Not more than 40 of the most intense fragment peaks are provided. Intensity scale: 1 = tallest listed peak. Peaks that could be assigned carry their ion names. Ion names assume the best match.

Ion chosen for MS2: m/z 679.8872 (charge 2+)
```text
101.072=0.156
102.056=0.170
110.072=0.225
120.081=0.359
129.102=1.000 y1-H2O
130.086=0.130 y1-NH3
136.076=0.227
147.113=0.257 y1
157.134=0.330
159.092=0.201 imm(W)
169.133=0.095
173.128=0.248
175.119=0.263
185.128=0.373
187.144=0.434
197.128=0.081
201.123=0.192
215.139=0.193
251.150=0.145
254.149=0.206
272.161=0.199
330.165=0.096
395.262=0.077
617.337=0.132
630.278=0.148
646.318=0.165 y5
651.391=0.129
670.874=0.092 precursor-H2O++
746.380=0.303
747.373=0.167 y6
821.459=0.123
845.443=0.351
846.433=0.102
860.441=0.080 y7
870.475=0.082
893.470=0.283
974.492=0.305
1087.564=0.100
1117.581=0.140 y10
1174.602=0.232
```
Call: KLGTVITPDTWK [probable, 90%]
Modifications: none; Chemical formula: C63H103N15O18; Monoisotopic mass: 1357.7606 Da; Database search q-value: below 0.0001; Protein match: Cysteine-rich PDZ-binding protein (CRIPT, Q9P021); Species: Homo sapiens; Order taken from the database: K1-L2, G3-V5, P8-W11

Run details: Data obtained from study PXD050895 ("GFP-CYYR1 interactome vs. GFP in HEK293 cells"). The sample is from Homo sapiens. Cleaved with trypsin. The peptide ions were fragmented by HCD; the mass spectrometer was Q Exactive HF-X.